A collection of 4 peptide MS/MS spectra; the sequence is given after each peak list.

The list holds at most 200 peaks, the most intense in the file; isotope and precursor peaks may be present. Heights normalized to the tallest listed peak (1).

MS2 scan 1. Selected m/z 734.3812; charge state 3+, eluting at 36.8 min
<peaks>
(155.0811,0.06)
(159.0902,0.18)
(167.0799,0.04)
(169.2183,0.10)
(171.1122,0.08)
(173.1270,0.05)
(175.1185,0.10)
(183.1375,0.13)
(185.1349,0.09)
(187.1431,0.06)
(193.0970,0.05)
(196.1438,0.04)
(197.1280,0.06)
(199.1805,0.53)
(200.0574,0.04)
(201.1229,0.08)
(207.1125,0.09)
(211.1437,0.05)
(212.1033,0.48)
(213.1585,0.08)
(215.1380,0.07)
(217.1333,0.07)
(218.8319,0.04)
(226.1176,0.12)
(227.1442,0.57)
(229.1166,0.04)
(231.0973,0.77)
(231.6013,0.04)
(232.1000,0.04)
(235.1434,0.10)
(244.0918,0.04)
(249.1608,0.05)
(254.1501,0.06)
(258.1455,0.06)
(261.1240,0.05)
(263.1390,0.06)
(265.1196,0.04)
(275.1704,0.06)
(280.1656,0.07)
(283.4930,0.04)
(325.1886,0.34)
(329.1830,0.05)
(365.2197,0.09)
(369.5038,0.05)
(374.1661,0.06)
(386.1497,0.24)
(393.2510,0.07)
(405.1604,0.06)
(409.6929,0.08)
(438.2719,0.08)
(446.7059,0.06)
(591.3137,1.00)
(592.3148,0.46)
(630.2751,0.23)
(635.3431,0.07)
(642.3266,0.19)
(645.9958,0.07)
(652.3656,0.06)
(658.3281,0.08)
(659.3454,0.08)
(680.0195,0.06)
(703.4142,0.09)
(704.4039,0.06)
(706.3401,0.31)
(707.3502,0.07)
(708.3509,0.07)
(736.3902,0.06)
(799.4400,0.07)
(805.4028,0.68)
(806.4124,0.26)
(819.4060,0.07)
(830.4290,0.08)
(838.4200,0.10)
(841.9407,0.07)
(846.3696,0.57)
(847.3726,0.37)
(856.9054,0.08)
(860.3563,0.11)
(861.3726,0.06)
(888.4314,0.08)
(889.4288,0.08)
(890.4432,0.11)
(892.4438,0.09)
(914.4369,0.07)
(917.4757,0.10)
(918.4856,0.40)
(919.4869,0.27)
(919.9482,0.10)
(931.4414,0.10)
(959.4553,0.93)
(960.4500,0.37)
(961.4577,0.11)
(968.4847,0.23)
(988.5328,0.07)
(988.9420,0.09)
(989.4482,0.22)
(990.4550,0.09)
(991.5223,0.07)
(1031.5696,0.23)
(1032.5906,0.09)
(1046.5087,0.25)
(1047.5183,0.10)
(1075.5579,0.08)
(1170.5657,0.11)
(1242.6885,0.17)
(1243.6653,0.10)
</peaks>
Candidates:
- AYDRNPELPNLLVDPEFAK	probable, 90%
Elemental formula: C100H153N25O31; Calculated mass: 2200.1164 Da; Bonds covered: 8 of 18
Labelled peaks: 201.1229 = y2-NH3, 207.1125 = a2, 325.1886 = internal LPN, 365.2197 = y3, 438.2719 = internal LPNL, 591.3137 = y5, 592.3148 = y5 isotope, 642.3266 = b11++, 652.3656 = internal PNLLVD, 706.3401 = y6, 805.4028 = y7, 806.4124 = y7 isotope, 846.3696 = b7, 847.3726 = b7 isotope, 918.4856 = y8, 919.4869 = y8 isotope, 959.4553 = b8, 960.4500 = b8 isotope, 961.4577 = b8 2nd isotope, 1031.5696 = y9, 1170.5657 = b10, 1242.6885 = y11

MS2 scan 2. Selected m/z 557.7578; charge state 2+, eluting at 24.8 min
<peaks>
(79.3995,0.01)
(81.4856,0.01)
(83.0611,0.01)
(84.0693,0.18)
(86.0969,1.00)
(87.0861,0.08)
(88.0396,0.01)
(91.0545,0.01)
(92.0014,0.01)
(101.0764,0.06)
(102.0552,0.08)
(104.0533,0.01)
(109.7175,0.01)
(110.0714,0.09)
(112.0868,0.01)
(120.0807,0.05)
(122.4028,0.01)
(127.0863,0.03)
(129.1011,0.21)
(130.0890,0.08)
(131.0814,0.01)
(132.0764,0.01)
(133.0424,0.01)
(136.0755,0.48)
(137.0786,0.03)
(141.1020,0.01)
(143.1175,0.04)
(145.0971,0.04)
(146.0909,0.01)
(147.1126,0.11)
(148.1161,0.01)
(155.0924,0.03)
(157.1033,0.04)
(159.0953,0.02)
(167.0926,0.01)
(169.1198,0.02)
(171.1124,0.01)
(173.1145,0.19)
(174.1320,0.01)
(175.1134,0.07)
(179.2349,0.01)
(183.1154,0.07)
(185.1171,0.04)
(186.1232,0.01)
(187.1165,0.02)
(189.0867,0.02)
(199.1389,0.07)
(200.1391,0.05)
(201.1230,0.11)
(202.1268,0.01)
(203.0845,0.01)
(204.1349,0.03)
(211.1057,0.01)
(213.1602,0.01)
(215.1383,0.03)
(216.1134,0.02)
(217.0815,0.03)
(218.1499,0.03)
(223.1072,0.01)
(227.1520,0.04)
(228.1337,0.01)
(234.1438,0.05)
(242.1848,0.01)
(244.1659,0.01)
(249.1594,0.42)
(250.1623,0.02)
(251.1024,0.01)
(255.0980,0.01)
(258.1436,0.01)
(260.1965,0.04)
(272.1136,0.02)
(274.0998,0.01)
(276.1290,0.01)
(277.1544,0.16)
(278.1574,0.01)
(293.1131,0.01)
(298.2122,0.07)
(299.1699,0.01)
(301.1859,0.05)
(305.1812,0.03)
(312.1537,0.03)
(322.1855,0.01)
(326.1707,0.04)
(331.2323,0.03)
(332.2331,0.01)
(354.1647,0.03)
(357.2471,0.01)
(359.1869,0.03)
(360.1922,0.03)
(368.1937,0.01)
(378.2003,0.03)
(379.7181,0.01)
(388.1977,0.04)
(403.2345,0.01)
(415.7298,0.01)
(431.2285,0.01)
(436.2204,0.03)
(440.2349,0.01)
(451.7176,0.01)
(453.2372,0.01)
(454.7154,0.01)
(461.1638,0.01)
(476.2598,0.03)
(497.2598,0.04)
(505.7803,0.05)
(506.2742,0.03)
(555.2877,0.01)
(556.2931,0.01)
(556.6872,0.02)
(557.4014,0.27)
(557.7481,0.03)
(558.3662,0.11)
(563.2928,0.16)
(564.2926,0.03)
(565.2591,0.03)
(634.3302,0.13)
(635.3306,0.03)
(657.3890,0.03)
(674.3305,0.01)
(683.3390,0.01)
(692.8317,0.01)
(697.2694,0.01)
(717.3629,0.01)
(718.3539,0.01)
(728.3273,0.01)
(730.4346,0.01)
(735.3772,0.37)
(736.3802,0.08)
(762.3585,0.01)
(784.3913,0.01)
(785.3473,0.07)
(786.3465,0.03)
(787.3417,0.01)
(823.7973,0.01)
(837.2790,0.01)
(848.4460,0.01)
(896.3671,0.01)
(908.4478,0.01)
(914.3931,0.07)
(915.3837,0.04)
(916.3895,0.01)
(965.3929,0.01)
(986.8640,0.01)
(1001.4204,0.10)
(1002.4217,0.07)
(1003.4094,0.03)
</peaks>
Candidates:
- ISEGYEMASK	confident, 99%
Elemental formula: C47H75N11O18S; Calculated mass: 1113.5012 Da; Bonds covered: 9 of 9
Labelled peaks: 86.0969 = imm. L/I, 102.0552 = imm. E, 104.0533 = imm. M, 129.1011 = y1-H2O, 136.0755 = imm. Y, 137.0786 = imm. Y isotope, 147.1126 = y1, 148.1161 = y1 isotope, 201.1230 = b2, 202.1268 = b2 isotope, 234.1438 = y2, 305.1812 = y3, 312.1537 = b3-H2O, 436.2204 = y4, 565.2591 = y5, 728.3273 = y6, 785.3473 = y7, 786.3465 = y7 isotope, 914.3931 = y8, 1001.4204 = y9, 1002.4217 = y9 isotope

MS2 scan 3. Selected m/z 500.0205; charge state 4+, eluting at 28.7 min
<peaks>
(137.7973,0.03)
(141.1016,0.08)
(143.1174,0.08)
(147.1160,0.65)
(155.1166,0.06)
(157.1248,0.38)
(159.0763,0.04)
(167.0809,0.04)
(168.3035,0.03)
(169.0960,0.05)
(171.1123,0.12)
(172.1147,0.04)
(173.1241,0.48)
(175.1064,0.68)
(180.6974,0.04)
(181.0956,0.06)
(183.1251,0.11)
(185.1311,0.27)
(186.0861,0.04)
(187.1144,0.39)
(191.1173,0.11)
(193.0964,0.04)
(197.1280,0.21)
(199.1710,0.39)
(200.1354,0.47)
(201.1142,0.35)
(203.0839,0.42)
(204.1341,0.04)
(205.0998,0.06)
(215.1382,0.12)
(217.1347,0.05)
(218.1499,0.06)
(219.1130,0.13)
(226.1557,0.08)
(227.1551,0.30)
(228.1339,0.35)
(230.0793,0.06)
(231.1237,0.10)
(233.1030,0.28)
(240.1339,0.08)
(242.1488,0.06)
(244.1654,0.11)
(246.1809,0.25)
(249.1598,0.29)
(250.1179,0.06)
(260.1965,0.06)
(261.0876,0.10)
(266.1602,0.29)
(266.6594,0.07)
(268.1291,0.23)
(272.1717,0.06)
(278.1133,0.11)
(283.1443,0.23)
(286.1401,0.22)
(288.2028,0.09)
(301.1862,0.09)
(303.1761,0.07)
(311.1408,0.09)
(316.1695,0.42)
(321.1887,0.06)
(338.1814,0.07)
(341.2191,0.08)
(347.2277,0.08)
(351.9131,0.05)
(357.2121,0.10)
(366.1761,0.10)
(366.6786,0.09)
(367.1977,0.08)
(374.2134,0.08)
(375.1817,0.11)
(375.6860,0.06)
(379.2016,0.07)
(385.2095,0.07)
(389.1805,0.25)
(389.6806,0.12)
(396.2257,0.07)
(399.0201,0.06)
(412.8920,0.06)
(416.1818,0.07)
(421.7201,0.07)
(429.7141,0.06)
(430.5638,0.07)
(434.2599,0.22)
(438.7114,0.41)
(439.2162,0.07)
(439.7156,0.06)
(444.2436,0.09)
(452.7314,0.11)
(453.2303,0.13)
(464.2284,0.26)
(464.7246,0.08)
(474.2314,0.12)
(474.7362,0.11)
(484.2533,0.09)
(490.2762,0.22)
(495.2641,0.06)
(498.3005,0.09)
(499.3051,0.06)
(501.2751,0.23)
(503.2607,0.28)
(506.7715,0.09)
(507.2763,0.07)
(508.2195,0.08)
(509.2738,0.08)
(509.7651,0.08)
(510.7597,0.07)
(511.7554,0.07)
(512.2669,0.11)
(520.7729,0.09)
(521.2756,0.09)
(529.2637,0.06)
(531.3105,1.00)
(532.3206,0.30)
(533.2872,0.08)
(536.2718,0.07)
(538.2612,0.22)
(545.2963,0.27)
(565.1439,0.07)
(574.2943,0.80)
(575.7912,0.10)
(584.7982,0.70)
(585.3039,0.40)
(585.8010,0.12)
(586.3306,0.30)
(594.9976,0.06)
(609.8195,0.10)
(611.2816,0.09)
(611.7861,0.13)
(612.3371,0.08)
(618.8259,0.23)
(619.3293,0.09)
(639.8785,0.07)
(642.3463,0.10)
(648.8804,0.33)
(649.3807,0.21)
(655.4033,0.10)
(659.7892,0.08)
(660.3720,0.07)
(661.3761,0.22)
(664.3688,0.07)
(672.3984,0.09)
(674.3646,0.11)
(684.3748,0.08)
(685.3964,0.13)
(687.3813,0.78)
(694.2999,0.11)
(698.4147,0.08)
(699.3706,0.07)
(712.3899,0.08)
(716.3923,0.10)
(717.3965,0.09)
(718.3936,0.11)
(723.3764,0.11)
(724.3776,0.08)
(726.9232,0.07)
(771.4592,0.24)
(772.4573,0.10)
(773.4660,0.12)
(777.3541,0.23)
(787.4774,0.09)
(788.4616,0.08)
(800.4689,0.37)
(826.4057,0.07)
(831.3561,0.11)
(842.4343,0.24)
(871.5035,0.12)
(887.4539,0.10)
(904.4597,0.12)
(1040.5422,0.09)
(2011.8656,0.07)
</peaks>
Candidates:
- YFLHQHTIQLGQPSTVK	confident, 99%
Elemental formula: C92H141N25O25; Calculated mass: 1996.0530 Da; Bonds covered: 10 of 16
Labelled peaks: 246.1809 = y2, 266.1602 = y5++, 266.6594 = y5++ isotope, 283.1443 = a2, 311.1408 = b2, 321.1887 = y6-H2O++, 347.2277 = y3, 396.2257 = a3, 434.2599 = y4, 464.2284 = b7++, 511.7554 = b8-H2O++, 520.7729 = b8++, 521.2756 = b8++ isotope, 531.3105 = y5, 575.7912 = b9-H2O++, 584.7982 = b9++, 585.3039 = b9++ isotope, 585.8010 = b9++ 2nd isotope, 586.3306 = y11++, 642.3463 = y6-NH3, 699.3706 = y7-NH3, 716.3923 = y7, 717.3965 = y7 isotope, 826.4057 = b6, 1040.5422 = b8

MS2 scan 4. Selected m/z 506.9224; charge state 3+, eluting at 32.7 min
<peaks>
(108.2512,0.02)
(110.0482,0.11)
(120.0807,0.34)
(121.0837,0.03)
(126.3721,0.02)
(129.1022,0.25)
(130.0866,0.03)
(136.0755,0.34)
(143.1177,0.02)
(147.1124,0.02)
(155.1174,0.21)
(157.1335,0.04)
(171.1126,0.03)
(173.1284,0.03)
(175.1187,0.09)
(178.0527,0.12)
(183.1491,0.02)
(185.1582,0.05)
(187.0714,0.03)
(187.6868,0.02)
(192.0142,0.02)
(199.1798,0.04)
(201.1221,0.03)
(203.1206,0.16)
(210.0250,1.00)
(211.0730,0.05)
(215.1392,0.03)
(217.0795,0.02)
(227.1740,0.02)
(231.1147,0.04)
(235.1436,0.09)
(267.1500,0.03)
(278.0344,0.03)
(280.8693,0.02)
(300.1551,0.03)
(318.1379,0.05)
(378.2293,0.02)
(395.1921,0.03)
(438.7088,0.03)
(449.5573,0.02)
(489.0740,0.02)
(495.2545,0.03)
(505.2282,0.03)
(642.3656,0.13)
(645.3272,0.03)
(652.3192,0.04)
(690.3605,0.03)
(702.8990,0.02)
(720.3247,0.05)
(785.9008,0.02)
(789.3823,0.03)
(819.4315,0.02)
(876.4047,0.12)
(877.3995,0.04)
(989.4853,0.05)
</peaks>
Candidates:
- VMDAIISHGC[Carbamidomethyl]FLR	confident, 99%
Elemental formula: C66H107N19O18S2; Calculated mass: 1517.7483 Da; Bonds covered: 6 of 12
Labelled peaks: 120.0807 = imm. F, 121.0837 = imm. F isotope, 175.1187 = y1, 203.1206 = a2, 231.1147 = b2, 300.1551 = internal DAI, 395.1921 = y6++, 438.7088 = y7++, 495.2545 = y8++, 652.3192 = y5, 789.3823 = y6, 876.4047 = y7, 989.4853 = y8

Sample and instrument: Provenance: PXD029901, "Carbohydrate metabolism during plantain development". The sample comes from Musa AAB Group. Sample details: material: fruit pulp; extract: phenol extraction, ammonium acetate precipitation, tryptic digest. Proteolysis: trypsin. Acquisition was done on Q Exactive.